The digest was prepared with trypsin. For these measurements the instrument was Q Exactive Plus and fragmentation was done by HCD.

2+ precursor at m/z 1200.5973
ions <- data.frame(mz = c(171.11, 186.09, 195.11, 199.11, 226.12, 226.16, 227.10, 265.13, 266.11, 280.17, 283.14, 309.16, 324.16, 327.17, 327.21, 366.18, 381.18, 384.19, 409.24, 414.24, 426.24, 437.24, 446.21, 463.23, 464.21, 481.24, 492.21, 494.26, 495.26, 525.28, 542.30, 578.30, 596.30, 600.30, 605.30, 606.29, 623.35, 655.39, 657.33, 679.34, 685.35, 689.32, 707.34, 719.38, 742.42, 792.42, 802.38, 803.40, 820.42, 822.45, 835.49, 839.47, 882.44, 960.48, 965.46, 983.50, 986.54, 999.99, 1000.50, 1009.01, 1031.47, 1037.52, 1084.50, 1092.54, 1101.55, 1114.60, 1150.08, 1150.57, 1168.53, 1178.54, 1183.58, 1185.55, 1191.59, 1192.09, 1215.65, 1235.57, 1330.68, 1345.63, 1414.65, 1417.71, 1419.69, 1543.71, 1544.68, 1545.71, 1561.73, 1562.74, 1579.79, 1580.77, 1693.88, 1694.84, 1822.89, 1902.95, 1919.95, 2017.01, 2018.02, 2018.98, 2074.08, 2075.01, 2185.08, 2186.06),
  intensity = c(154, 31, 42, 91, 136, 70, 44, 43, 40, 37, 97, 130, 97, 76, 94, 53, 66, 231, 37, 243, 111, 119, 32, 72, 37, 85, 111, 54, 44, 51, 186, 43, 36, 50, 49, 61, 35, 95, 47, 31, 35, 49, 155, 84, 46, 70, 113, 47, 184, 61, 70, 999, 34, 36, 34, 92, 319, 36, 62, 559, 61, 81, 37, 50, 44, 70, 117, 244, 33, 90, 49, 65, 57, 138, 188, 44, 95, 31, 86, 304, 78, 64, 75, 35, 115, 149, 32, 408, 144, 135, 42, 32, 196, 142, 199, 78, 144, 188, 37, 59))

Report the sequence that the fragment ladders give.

Precursor (2+) at m/z 1200.5973: neutral mass 2399.180 Da.

The y-ion series, read from the C-terminus, with a start of 19.018 (water plus a proton):
y? 226.16: +207.14 = residues left unassigned
y? 327.21: +101.05 = T
y? 414.24: +87.03 = S
y? 542.30: +128.06 = Q
y? 655.39: +113.09 = L/I
y? 742.42: +87.03 = S
y? 839.47: +97.05 = P
y? 986.54: +147.07 = F
y? 1114.60: +128.06 = Q
y? 1215.65: +101.05 = T
y? 1330.68: +115.03 = D
y? 1417.71: +87.03 = S
y? 1580.77: +163.06 = Y
y? 1822.89: +242.12 = a gap that may be E + L/I, or K + N, or N + Q (this step gives no order)
y? 1919.95: +97.06 = P
y? 2017.01: +97.06 = P
Gap from the last y ion to MH+: 383.18 = residues left unassigned

In the b series, reading runs from the N-terminus and begins at a proton (1.007):
b2 199.11: +198.10 = a gap that may be P + T (this step gives no order)
b3 327.17: +128.06 = Q
b4 384.19: +57.02 = G
b5 481.24: +97.05 = P
b6 578.30: +97.06 = P
b7 707.34: +129.04 = E
b8 820.42: +113.08 = L/I
b9 983.50: +163.08 = Y
b11 1185.55: +202.05 = a gap that may be D + S (this step gives no order)
b13 1414.65: +229.10 = a gap that may be Q + T (this step gives no order)
b14 1561.73: +147.08 = F

Reading, N- to C-terminus: <198.10>QGPPELYSDTQFPSLQST<207.14> (unresolved stretches are given as masses). Any L could be I.

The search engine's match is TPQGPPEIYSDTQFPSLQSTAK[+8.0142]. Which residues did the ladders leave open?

198.10 Da is TP, whose residues add up to 198.100.
207.14 Da is AK[+8.0142], whose residues add up to 207.146.
The peptide's calculated mass is 2399.174 Da.

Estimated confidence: 0.99
Ion assignments: 226.16: y2 | 327.21: y3 | 414.24: y4 | 542.30: y5 | 655.39: y6 | 742.42: y7 | 839.47: y8 | 986.54: y9 | 1114.60: y10 | 1215.65: y11 | 1330.68: y12 | 1417.71: y13 | 1580.77: y14 | 1693.88: y15 | 1822.89: y16 | 1919.95: y17 | 960.48: y17++ | 2017.01: y18 | 1009.01: y18++ | 1037.52: y19++ | 1101.55: y20++ | 1150.08: y21++ | 199.11: b2 | 327.17: b3 | 384.19: b4 | 481.24: b5 | 578.30: b6 | 707.34: b7 | 820.42: b8 | 983.50: b9 | 1185.55: b11 | 1414.65: b13 | 1561.73: b14 | 525.28: y5-NH3 | 822.45: y8-NH3 | 657.33: y12-NH3++ | 1902.95: y17-NH3 | 999.99: y18-H2O++ | 1000.50: y18-NH3++ | 2185.08: y20-NH3 | 1092.54: y20-H2O++ | 309.16: b3-H2O | 366.18: b4-H2O | 463.23: b5-H2O | 464.21: b5-NH3 | 689.32: b7-H2O | 803.40: b8-NH3 | 1168.53: b11-NH3 | 1543.71: b14-H2O | 1544.68: b14-NH3 | 171.11: a2 | 679.34: a7 | 792.42: a8 | 1191.59: precursor-H2O++ | 1192.09: precursor-NH3++ | 186.09: QG internal | 195.11: PP internal | 226.12: PQ internal | 227.10: PE internal | 283.14: PQG internal | 324.16: PPE internal | 381.18: GPPE internal | 426.24: PSLQ internal | 437.24: PPEI internal | 492.21: DTQF internal | 600.30: PPEIY internal | 606.29: PQGPPE internal | 1562.74: b14 isotope | 2018.02: y18 isotope